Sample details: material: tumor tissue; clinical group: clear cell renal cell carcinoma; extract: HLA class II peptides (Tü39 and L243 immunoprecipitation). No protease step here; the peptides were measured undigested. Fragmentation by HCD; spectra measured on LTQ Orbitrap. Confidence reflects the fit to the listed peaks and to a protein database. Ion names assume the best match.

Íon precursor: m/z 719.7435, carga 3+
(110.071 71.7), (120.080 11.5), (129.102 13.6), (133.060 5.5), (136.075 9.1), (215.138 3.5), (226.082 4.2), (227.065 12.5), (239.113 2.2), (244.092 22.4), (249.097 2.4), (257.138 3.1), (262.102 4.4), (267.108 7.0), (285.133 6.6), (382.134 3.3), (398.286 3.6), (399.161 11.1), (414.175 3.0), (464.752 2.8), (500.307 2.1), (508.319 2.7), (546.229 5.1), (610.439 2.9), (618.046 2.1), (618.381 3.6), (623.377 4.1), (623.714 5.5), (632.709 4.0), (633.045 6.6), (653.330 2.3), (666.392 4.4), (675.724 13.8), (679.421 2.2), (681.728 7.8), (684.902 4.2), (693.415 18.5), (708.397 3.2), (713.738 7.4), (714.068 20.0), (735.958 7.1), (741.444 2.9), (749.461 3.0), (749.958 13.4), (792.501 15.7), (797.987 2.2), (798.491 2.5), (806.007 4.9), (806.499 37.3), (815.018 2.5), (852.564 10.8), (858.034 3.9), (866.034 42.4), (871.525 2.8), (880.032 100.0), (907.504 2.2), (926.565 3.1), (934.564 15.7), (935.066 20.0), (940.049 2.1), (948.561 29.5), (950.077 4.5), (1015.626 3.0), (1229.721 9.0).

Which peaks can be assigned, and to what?
133.06 (y1) | 262.10 (y2) | 399.16 (y3) | 546.23 (y4) | 464.75 (y7++) | 653.33 (y10++) | 398.29 (b3) | 610.44 (b5) | 852.56 (b7) | 1015.63 (b8) | 508.32 (b8++) | 1229.72 (b10) | 693.42 (b11++) | 749.96 (b12++) | 806.50 (b13++) | 880.03 (b14++) | 948.56 (b15++) | 244.09 (y2-H2O) | 382.13 (y3-NH3) | 684.90 (b11-NH3++) | 741.44 (b12-NH3++) | 797.99 (b13-NH3++) | 871.53 (b14-NH3++) | 940.05 (b15-NH3++) | 713.74 (p-H2O+++) | 714.07 (p-NH3+++) | 239.11 (internal-HE-CO) | 249.10 (internal-HE-H2O) | 257.14 (internal-FH-CO) | 267.11 (internal-HE) | 285.13 (internal-FH) | 414.18 (internal-FHE) | 110.07 (Imm-H) | 120.08 (Imm-F) | 136.08 (Imm-Y) | 798.49 (b13-NH3++ iso1)

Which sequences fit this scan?
1) LKRIVIEYVDRIIFHEN (99%)

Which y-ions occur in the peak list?
y1, y2, y3, y4, y7 and y10.

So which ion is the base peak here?
The peak at m/z 880.032 is the ion b14++, which here means the first 14 residues (LKRIVIEYVDRIIF), charge 2+.

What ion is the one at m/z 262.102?
That peak, m/z 262.102, is y2: the last 2 residues (EN), charge 1+.

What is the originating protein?
Complement factor I (CFI, P05156), residues 404 to 420.